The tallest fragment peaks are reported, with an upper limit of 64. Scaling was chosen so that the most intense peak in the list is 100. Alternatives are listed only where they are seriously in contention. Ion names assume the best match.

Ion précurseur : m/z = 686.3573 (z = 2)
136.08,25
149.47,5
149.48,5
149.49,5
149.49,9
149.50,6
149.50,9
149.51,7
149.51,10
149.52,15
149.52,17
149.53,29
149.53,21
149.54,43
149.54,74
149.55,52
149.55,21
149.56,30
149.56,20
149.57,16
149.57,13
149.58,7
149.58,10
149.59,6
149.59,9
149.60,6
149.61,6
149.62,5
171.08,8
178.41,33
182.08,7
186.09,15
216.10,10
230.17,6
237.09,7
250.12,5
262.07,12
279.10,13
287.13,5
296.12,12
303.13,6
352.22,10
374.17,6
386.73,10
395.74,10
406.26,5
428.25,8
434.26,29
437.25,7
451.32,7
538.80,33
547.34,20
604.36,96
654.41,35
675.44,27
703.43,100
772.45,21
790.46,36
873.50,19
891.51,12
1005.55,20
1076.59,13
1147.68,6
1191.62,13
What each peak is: 182.08 = y1, 296.12 = y2, 434.26 = b1, 547.34 = b2, 604.36 = b3, 703.43 = b4, 790.46 = b5, 891.51 = b6, 1005.55 = b7, 1076.59 = b8, 279.10 = y2-NH3, 772.45 = b5-H2O, 873.50 = b6-H2O, 406.26 = a1, 675.44 = a4, 287.13 = internal TNA, 303.13 = internal STN, 374.17 = internal STNA, 136.08 = Y immonium
Peptide call: (+304.21)-ELGVSTNANY
Certainty: firm, 99%
Mods: a TMTpro tag on the N-terminus
Elemental formula: C53[13C]7H95N13[15N]2O21
Calculated mass: 1370.7002 Da
Intensity explained: 41%
Bonds covered: 9 of 9
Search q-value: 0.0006
From protein: Ubiquitin-like domain-containing CTD phosphatase 1 (UBLCP1, Q8WVY7)
Taxon: Homo sapiens
Precursor neutral mass: 1370.700 Da
Peptide ends: one end was not made by the enzyme

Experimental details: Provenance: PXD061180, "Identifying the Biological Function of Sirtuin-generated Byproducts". The analysed material came from Homo sapiens. Conditions of this sample: strain: HCT116; material: cell lysate; extract: soluble fraction after 48-58 °C heat gradient; multiplexed treatments: water control, O-acetyl-ADP-ribose, ADP-ribose, nicotinamide, NAD, AMP (1 mM each). Peptides were produced with trypsin as the protease. MS instrument: Orbitrap Fusion Lumos | fragmentation: HCD.